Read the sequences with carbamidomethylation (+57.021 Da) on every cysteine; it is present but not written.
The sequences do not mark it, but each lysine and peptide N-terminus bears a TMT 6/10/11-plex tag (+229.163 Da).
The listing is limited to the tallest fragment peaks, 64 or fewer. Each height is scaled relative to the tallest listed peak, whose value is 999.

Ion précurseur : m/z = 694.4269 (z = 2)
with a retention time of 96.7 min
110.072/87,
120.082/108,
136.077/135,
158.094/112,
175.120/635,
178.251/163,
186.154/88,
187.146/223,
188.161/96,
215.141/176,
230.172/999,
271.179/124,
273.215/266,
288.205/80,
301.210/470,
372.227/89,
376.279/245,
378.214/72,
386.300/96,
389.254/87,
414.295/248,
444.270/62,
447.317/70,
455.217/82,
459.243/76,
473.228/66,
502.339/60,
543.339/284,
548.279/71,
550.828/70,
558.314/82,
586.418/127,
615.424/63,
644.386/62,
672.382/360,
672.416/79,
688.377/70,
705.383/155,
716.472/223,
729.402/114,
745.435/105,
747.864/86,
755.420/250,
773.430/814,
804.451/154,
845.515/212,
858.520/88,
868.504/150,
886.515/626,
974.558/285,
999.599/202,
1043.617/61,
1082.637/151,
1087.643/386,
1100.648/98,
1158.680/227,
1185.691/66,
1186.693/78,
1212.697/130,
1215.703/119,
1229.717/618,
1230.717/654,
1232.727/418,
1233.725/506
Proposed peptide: AIEETLITIR
Confidence: almost certain, 99%
PTMs: only the fixed ones; Precursor error: +7.7 ppm; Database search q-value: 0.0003; Source protein: Amidohydrolase (Dhaf_4224, B8FUG1); Protein's organism: Desulfitobacterium hafniense; Observed mass: 1386.839 Da; Termini: one end was not made by the enzyme
Fragment ions:
110.072/87 "?",
120.082/108 "?",
136.077/135 "?",
158.094/112 "y1-NH3",
175.120/635 "y1",
178.251/163 "?",
186.154/88 "?",
187.146/223 "int TL-CO",
188.161/96 "?",
215.141/176 "int TL",
230.172/999 "intact tag",
271.179/124 "y2-NH3",
273.215/266 "a1",
288.205/80 "y2",
301.210/470 "b1",
372.227/89 "y3-NH3",
376.279/245 "?",
378.214/72 "?",
386.300/96 "a2",
389.254/87 "y3",
414.295/248 "b2",
444.270/62 "?",
447.317/70 "?",
455.217/82 "?",
459.243/76 "?",
473.228/66 "int IEET",
502.339/60 "y4",
543.339/284 "b3",
548.279/71 "?",
550.828/70 "?",
558.314/82 "?",
586.418/127 "?",
615.424/63 "y5",
644.386/62 "a4",
672.382/360 "b4",
672.416/79 "?",
688.377/70 "?",
705.383/155 "?",
716.472/223 "y6",
729.402/114 "?",
745.435/105 "a5",
747.864/86 "?",
755.420/250 "b5-H2O",
773.430/814 "b5",
804.451/154 "?",
845.515/212 "y7",
858.520/88 "a6",
868.504/150 "b6-H2O",
886.515/626 "b6",
974.558/285 "y8",
999.599/202 "b7",
1043.617/61 "?",
1082.637/151 "b8-H2O",
1087.643/386 "y9",
1100.648/98 "b8",
1158.680/227 "?",
1185.691/66 "?",
1186.693/78 "?",
1212.697/130 "?",
1215.703/119 "?",
1229.717/618 "?",
1230.717/654 "?",
1232.727/418 "?",
1233.725/506 "?"

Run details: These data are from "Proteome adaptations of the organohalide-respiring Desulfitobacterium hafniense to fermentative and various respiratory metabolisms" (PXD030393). Sample origin: Desulfitobacterium hafniense DCB-2. Recorded for this sample: strain: DCB-2; material: cells; extract: OFF-Gel peptide fraction; fraction: 02. The digest was prepared with trypsin. Mass spectrometer: Orbitrap Fusion Lumos. Fragmentation method: HCD.